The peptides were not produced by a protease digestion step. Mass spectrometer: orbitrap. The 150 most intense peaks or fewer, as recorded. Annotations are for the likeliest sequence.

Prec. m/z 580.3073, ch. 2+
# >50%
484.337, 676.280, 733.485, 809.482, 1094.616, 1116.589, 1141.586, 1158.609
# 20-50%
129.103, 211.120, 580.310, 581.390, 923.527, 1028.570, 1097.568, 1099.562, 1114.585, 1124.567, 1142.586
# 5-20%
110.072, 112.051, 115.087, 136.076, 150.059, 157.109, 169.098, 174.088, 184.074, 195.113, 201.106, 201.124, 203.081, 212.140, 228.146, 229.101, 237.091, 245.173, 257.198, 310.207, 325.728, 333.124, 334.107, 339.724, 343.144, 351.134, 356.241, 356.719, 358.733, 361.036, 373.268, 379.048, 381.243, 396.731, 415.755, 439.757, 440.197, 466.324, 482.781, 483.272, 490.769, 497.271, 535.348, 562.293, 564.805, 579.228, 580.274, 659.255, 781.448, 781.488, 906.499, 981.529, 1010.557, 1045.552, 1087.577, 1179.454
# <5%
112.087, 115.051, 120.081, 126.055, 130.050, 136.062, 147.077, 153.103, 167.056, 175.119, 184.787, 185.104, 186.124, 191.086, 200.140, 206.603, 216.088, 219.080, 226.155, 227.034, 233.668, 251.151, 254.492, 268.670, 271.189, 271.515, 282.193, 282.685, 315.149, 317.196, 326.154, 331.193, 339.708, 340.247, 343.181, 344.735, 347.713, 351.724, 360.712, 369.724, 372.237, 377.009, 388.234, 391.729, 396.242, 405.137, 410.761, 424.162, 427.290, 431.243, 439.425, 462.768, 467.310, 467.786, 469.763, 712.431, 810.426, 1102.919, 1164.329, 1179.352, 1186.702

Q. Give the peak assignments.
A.
y1+ +M: 150.06
y2+ +S: 237.09
y3+ +N: 351.13
y6+ +PPM: 676.28
b2+ +AR: 228.15
b3+ +K: 356.24
b4+ +K: 484.34
b6++ +PP: 339.72
b7+ +M: 809.48
b8+ +N: 923.53
b9+ +S: 1010.56
y2-H2O+: 219.08
y3-H2O+: 333.12
y3-NH3+: 334.11
y6-NH3+: 659.26
b2-NH3+: 211.12
b4-H2O+: 466.32
b4-NH3+: 467.31
b5-H2O++: 282.19
b5-NH3++: 282.69
b7-H2O++: 396.24
b7-NH3++: 396.73
b8-NH3+: 906.50
b9-NH3++: 497.27
a7+: 781.49
p++: 580.31
int. PPM: 326.15
int. PMN: 343.14
int. PPMN: 440.20
imm. R-NH3: 112.09

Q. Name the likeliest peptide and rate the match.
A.
1. ARKKPPMNSM | 0.99

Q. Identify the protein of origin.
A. RNA-binding protein EWS (EWSR1, Q01844), residues 445 to 454.

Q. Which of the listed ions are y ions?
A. y1, y2, y3 and y6.